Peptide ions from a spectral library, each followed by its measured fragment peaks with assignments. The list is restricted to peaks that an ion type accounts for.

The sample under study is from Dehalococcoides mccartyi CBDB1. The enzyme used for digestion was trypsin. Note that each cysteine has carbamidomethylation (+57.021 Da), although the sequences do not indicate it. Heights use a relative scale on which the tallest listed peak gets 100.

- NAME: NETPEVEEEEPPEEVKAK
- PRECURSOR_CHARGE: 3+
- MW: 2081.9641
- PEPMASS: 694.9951
216.098=21 = a2; 226.082=24 = b2-18; 227.066=9 = b2-17; 227.102=9 = internal PE
244.093=59 = b2; 326.171=10 = internal PEV; 328.114=11 = b3-17; 345.141=16 = b3
440.251=9 = y8-18^2; 445.315=9 = y4; 449.256=86 = y8^2; 455.216=7 = internal PEVE
584.256=8 = internal PEVEE; 713.295=11 = internal PEVEEE; 800.454=13 = y7; 869.924=100 = y15^2
897.505=83 = y8; 920.448=66 = y16^2; 984.966=11 = y17^2; 1026.545=9 = y9
1155.596=9 = y10; 1284.641=10 = y11
END
Posterior probability: 99%

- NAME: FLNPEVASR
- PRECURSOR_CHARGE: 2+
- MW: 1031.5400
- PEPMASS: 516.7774
120.081=24 = immonium F; 175.119=3 = y1; 212.103=2 = internal NP; 228.135=6 = internal LN
233.165=56 = a2; 261.160=28 = b2; 329.680=21 = y6^2; 333.188=6 = y3
375.203=18 = b3; 378.189=5 = y7-17^2; 386.702=9 = y7^2; 432.256=9 = y4
454.242=3 = b4-18; 561.299=6 = y5; 658.353=100 = y6; 755.369=5 = y7-17
772.396=61 = y7; 885.482=6 = y8
END
Posterior probability: 99%

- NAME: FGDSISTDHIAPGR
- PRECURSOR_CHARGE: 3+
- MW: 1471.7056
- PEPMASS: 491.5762
120.081=100 = immonium F; 173.129=7 = internal SI-28; 175.119=9 = y1; 177.102=16 = a2
189.087=4 = internal ST; 201.124=5 = internal SI; 205.097=25 = b2; 217.082=3 = internal TD
232.141=3 = y2; 260.088=7 = internal GDS; 320.125=11 = b3; 325.690=13 = y6^2
329.194=33 = y3; 379.161=3 = a4; 400.231=42 = y4; 407.157=2 = b4
433.728=6 = y8^2; 441.173=3 = internal STDH; 468.238=3 = y9-18^2; 477.244=43 = y9^2
485.575=2 = parent-18^3; 485.909=3 = parent-18^3+i; 513.316=15 = y5; 533.787=22 = y10^2
577.303=34 = y11^2; 625.814=4 = y12-18^2; 626.311=5 = y12-18^2+i; 634.816=50 = y12^2
650.374=12 = y6; 654.323=16 = y13-18^2; 663.327=82 = y13^2; 765.403=13 = y7
866.449=10 = y8; 953.482=29 = y9
END
Posterior probability: 99%

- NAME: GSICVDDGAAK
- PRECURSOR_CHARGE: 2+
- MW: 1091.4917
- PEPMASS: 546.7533
129.102=3 = y1-18; 133.043=3 = immonium C(cam); 143.082=3 = internal AA; 145.061=5 = b2
147.113=5 = y1; 173.056=2 = internal DG; 200.103=2 = internal GAA; 201.123=2 = y2-17
218.149=5 = y2; 232.111=2 = internal CV-28; 240.135=16 = b3-18; 258.145=2 = b3
260.106=3 = internal CV; 274.122=7 = internal IC; 346.209=7 = y4; 400.165=3 = b4-18
418.184=22 = y8^2; 461.235=8 = y5; 474.728=15 = y9^2; 490.162=2 = internal CVDD
499.234=2 = b5-18; 517.245=2 = b5; 537.747=7 = parent-18^2; 576.263=32 = y6
675.332=54 = y7; 817.351=3 = y8-18; 818.339=6 = y8-17; 835.363=100 = y8
948.448=8 = y9
END
Posterior probability: 99%